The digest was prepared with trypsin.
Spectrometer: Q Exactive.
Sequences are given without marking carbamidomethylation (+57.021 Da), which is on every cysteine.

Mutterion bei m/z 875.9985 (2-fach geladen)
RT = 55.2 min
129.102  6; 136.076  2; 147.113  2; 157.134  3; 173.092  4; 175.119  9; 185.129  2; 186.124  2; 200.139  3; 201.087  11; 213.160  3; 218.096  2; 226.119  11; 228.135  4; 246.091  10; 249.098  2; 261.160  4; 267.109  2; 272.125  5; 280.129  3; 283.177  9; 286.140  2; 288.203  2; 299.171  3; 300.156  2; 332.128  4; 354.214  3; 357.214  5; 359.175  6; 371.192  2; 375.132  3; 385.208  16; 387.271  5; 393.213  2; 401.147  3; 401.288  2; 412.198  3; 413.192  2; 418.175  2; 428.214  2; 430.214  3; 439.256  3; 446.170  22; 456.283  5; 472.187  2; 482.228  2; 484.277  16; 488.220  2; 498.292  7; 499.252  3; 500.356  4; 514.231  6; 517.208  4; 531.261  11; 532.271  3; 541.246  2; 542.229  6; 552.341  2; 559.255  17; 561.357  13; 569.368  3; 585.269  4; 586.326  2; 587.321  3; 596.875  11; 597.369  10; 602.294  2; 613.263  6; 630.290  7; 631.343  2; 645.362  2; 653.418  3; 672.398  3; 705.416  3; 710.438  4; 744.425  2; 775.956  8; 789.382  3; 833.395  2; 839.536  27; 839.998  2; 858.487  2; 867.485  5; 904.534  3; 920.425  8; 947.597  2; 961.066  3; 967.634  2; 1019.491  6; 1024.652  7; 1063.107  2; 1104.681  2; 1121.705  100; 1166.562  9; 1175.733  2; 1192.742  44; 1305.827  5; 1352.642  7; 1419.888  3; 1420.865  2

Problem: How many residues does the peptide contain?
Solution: The peptide is 16 residues long.

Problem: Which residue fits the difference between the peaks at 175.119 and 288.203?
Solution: Difference 113.084, in line with leucine or isoleucine (L/I) (residue mass 113.084).

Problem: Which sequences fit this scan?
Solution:
1. AEMNIAPGKPLEVLLR (0.99)

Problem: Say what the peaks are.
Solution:
157.134,int IA-CO
173.092,a2
175.119,y1
185.129,int IA
186.124,int GK
200.139,int NI-CO
201.087,b2
213.160,int VL
218.096,int MN-CO
226.119,int APG
228.135,int NI
246.091,int MN
283.177,int PGK
288.203,y2
299.171,int NIA
332.128,b3
354.214,int APGK
359.175,int MNI
375.132,int EMN
401.288,y3
418.175,a4
430.214,int MNIA
439.256,int PLEV
446.170,b4
488.220,int EMNI
500.356,y4
531.261,a5
532.271,a5 13C
541.246,b5-H2O
542.229,b5-NH3
552.341,int PLEVL
559.255,b5
561.357,y10++
596.875,y11++
597.369,y11++ 13C
602.294,a6
613.263,b6-NH3
630.290,b6
653.418,y12++
710.438,y13++
775.956,y14++
839.536,y7
867.485,precursor-NH3++
967.634,y8
1024.652,y9
1104.681,y10-NH3
1121.705,y10
1192.742,y11
1305.827,y12

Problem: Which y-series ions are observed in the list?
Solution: y1, y2, y3, y4, y7, y8, y9, y10, y11, y12, y13 and y14.

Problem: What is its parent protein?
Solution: Valine--tRNA ligase (valS, Q7MZ25), residues 826 to 841.

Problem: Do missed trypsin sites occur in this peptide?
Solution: No.

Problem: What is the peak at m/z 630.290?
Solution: It is b6 at m/z 630.290: the first 6 residues (AEMNIA), charge 1+.